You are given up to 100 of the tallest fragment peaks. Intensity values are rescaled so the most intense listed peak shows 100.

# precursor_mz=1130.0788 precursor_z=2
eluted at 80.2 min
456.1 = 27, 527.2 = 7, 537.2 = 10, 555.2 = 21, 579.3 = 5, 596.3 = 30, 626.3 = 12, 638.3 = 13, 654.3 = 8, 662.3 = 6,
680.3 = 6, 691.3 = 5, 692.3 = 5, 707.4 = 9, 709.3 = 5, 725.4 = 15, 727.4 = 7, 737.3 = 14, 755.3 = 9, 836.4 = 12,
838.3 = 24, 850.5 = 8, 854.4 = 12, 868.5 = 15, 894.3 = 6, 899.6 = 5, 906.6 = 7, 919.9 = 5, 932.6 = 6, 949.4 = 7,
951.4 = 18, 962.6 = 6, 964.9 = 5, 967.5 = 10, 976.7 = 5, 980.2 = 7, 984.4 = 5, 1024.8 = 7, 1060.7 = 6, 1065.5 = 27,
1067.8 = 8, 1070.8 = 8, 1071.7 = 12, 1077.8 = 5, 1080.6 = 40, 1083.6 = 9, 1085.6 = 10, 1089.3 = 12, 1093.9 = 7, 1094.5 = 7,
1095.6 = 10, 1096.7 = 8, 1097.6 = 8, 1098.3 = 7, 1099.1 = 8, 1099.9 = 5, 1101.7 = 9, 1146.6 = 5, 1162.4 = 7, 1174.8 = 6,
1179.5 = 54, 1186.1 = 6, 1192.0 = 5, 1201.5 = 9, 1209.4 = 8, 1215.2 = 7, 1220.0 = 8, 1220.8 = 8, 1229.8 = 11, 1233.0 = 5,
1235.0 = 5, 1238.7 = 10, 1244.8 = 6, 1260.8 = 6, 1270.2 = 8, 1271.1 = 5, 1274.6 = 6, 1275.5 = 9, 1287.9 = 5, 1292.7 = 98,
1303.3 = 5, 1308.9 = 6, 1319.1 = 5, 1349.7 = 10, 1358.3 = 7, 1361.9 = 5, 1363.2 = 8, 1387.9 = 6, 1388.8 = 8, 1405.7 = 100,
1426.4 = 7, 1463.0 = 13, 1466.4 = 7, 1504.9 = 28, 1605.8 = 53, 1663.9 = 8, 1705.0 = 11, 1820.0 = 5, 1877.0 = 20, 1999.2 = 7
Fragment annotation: 596.3: y5 | 725.4: y6 | 838.3: y7 | 951.4: y8 | 1065.5: y9 | 1179.5: y10 | 1292.7: y11 | 1405.7: y12 | 1504.9: y13 | 1605.8: y14 | 1705.0: y15 | 1820.0: y16 | 1877.0: y17 | 555.2: b5 | 654.3: b6 | 755.3: b7 | 854.4: b8 | 967.5: b9 | 1080.6: b10 | 1663.9: b15 | 579.3: y5-17 | 707.4: y6-18 | 1162.4: y10-17 | 1274.6: y11-18 | 1275.5: y11-17 | 537.2: b5-18 | 737.3: b7-18 | 836.4: b8-18 | 527.2: a5 | 626.3: a6 | 727.4: a7
Interpretation: (+57.02)-VPEGDVTVILNNLLEGYDNK
Confidence in the match: 50%
Close rivals: VPE(+57.02)GDVTVILNNLLEGYDNK, probability 15%; VPEGD(+57.02)VTVILNNLLEGYDNK, probability 5%
These differ only in where the modification sits.
Observed mass: 2258.143 Da

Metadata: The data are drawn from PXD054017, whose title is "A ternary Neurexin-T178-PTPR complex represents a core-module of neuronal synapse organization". Species in the dataset: Mus musculus and Rattus norvegicus. Sample conditions: material: brain membrane fraction; treatment: affinity purification with anti-GBRA1; method: Orbitrap Elite, CID top10. The protease used was trypsin. Expect fragment mass errors of up to 0.5 m/z.